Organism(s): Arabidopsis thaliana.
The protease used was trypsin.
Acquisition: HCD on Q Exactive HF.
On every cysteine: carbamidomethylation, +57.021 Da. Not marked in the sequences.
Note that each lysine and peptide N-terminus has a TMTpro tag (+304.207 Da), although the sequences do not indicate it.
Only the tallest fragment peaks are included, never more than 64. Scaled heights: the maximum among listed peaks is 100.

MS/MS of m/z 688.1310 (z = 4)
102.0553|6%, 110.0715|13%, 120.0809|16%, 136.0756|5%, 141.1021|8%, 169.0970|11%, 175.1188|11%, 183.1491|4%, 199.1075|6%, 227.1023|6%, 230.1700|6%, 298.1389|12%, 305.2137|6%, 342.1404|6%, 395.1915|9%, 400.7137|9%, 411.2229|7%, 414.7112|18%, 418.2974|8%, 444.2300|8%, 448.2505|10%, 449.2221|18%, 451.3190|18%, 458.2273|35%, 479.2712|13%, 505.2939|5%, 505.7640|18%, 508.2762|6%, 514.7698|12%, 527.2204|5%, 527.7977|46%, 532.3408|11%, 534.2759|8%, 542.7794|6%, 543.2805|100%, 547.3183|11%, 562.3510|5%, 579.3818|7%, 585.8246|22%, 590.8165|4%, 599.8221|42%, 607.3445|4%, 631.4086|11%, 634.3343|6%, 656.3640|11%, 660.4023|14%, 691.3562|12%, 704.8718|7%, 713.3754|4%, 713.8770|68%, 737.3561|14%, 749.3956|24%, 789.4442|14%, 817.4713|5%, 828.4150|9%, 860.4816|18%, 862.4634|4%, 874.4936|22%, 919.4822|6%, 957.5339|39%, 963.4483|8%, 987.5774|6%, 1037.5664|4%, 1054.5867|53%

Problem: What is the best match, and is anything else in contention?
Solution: AEEGHSLGLIDAVVPPAELVTTAR
ID confidence: 0.99

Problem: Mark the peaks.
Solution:
175.1188: y1
448.2505: y4
547.3183: y5
660.4023: y6
789.4442: y7
860.4816: y8
957.5339: y9
479.2712: y9^2
1054.5867: y10
527.7977: y10^2
505.2939: b2
634.3343: b3
691.3562: b4
828.4150: b5
414.7112: b5^2
458.2273: b6^2
514.7698: b7^2
543.2805: b8^2
599.8221: b9^2
656.3640: b10^2
713.8770: b11^2
749.3956: b12^2
1037.5664: y10-NH3
449.2221: b6-H2O^2
505.7640: b7-H2O^2
534.2759: b8-H2O^2
590.8165: b9-H2O^2
704.8718: b11-H2O^2
141.1021: internal PA-CO
169.0970: internal PA
298.1389: internal PAE
395.1915: internal PPAE
411.2229: internal PAEL
508.2762: internal PPAEL
607.3445: internal PPAELV
102.0553: immonium E
110.0715: immonium H
305.2137: tag ion

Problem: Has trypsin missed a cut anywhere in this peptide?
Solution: Zero missed sites.

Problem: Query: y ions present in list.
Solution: y1, y4, y5, y6, y7, y8, y9 and y10.

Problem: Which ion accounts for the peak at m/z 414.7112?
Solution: The ion b5^2 accounts for m/z 414.7112: the first 5 residues (AEEGH), charge 2+.